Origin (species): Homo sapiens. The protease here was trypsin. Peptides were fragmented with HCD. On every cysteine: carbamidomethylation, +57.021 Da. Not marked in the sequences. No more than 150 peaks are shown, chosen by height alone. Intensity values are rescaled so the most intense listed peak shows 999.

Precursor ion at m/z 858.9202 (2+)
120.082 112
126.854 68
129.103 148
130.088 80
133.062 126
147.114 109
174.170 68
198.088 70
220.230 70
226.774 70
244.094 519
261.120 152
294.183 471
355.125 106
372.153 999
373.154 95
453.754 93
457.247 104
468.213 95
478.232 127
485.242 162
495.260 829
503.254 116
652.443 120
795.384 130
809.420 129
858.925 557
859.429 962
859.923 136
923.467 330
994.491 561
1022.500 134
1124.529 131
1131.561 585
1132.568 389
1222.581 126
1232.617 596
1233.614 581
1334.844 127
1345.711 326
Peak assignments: 147.114 y1 +K, 294.183 y2 +F, 495.260 y4 +SN, 809.420 y7 +NTV, 923.467 y8 +N, 994.491 y9 +A, 1131.561 y10 +H, 1232.617 y11 +T, 1345.711 y12 +I, 244.094 b2 +NQ[Deamidated], 372.153 b3 +Q, 485.242 b4 +I, 1222.581 b11, 129.103 y1-H2O, 130.088 y1-NH3, 478.232 y4-NH3, 355.125 b3-NH3, 468.213 b4-NH3, 457.247 a4, 858.925 p^2+, 120.082 Imm-F, 373.154 b3 isotope, 859.429 p^2+ isotope, 859.923 p^2+ 2nd isotope, 1132.568 y10 isotope, 1233.614 y11 isotope
ID: NQ[Deamidated]QITHANNTVSNFK (60%) or N[Deamidated]QQITHANNTVSNFK (40%)
These differ only in where the modification sits.
Protein: Heat shock protein 105 kDa (HSPH1, Q92598) | Organism: Homo sapiens | Observed mass: 1715.826 Da